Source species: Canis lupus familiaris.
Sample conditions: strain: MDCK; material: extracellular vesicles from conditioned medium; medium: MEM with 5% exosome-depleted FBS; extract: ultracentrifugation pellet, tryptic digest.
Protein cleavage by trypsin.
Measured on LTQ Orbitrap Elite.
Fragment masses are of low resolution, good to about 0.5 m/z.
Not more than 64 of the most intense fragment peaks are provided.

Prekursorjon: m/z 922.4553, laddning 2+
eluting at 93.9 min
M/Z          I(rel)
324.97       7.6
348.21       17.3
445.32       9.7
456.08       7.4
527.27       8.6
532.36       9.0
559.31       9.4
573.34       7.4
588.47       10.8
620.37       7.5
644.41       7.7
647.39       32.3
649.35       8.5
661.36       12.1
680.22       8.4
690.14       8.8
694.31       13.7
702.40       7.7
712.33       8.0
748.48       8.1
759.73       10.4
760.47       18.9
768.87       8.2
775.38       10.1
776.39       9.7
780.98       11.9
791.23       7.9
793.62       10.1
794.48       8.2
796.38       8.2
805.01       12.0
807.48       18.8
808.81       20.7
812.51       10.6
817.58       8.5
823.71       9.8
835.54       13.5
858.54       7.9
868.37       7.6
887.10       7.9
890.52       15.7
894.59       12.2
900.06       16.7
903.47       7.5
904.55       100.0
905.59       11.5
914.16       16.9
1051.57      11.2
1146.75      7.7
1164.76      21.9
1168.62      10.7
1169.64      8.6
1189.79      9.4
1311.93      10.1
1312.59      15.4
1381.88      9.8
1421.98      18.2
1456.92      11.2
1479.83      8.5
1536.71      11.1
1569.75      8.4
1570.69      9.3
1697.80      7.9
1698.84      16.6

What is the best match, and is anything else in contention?
[+57.0215]-YSDKELQYIDAISNK - 85%

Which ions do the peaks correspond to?
348.21 y3 | 532.36 y5 | 647.39 y6 | 760.47 y7 | 1051.57 y9 | 1164.76 y10 | 1536.71 y13 | 768.87 y13²⁺ | 812.51 y14²⁺ | 680.22 b5 | 1312.59 b10 | 1697.80 b14 | 1146.75 y10-H2O | 702.40 y12-H2O²⁺ | 775.38 b6-H2O | 903.47 b7-H2O | 904.55 b7-NH3 | 1479.83 b12-NH3 | 905.59 b7-NH3 13C

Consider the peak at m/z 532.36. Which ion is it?
Identity of m/z 532.36: y5 - the last 5 residues (AISNK), charge 1+.

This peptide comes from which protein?
BAR/IMD domain-containing adapter protein 2 (BAIAP2, A0A8P0TFW9), residues 474 to 488.

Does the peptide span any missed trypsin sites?
The peptide has 1, after K4.

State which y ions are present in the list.
y3, y5, y6, y7, y9, y10, y13 and y14.